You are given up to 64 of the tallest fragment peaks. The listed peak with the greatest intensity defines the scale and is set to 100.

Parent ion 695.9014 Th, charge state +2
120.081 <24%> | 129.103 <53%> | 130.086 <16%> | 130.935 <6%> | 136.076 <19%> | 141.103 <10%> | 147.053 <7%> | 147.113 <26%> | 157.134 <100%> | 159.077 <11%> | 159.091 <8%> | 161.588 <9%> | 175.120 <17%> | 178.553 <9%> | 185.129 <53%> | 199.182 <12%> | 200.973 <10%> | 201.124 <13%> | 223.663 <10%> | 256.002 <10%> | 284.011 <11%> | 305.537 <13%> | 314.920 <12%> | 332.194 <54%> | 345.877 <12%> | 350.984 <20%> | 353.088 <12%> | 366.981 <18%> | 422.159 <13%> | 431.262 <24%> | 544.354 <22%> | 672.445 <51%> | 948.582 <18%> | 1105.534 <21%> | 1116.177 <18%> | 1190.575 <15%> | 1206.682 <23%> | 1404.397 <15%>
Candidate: AIEEYLKLVGQK - secure, 99%
Modified residues: none | Elemental formula: C64H107N15O19 | Error: +1.1 ppm | Cleavages seen: 7 of 11 | Source protein: Disabled homolog 2-interacting protein (DAB2IP, Q5VWQ8) | Neutral mass: 1389.788 Da | Order not shown by the fragments: A1-I2, Y5-L6, G10-Q11
Explained peaks: a2 157.134 | y3 332.194 | b2 185.129 | y1-H2O 129.103 | y6 672.445 | y1 147.113 | y4 431.262 | y10 1206.682 | y5 544.354 | imm. Y 136.076 | y8 948.582 | y1-NH3 130.086 | internal EEY 422.159

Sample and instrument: The sample derives from Homo sapiens. Digestion: trypsin. Acquired with HCD fragmentation.